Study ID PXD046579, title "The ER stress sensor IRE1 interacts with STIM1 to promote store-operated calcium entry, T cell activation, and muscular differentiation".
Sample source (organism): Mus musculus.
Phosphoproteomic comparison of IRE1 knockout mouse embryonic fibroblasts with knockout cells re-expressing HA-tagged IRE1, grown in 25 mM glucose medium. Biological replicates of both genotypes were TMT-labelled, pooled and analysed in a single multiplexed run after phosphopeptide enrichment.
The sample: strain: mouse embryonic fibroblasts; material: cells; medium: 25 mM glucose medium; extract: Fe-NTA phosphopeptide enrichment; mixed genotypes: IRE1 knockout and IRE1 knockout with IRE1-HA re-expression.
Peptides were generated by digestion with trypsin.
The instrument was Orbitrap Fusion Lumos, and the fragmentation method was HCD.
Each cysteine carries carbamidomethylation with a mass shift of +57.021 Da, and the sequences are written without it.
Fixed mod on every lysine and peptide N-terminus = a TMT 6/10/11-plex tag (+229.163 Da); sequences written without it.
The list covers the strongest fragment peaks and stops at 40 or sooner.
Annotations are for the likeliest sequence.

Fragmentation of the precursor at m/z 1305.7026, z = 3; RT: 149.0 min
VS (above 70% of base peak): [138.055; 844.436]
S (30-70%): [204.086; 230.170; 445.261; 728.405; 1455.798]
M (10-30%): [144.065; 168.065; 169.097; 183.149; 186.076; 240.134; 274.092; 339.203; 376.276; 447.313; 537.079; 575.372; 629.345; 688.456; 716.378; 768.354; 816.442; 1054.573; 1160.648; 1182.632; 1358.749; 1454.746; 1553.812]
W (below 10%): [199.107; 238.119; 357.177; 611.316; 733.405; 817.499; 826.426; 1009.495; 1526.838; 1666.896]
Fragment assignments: [(376.276, "y1 +K"), (447.313, "y2 +A"), (575.372, "y3 +Q"), (688.456, "y4 +L"), (817.499, "y5 +E"), (1160.648, "y8 +SQQ"), (1358.749, "y10 +PT"), (1455.798, "y11 +P"), (728.405, "y11++"), (1526.838, "y12 +A"), (445.261, "b2 +SQ"), (629.345, "b4 +PS"), (716.378, "b5 +S"), (844.436, "b6 +Q"), (1054.573, "b8 +PL"), (1182.632, "b9 +Q"), (1454.746, "b12 +SGQ"), (1553.812, "b13 +V"), (1666.896, "b14 +L"), (826.426, "b6-H2O"), (816.442, "a6"), (169.097, "int(PA)"), (199.107, "int(TP)"), (240.134, "int(PAA)"), (339.203, "int(QPL)"), (357.177, "int(PSAT)"), (611.316, "int(PLQSGQ)"), (230.170, "intact tag")]
Candidate peptides:
1. SQPSSQPLQSGQVLPSATPTPAAPPTSQQELQAK	99%
Modified residues: only the fixed ones
Chemical formula: C164[13C]8H282N44[15N]2O57
Theoretical neutral mass: 3914.0791 Da
Explained intensity: 68%
Bonds covered: 18 of 33
Taxon: Mus musculus
Observed mass: 3914.086 Da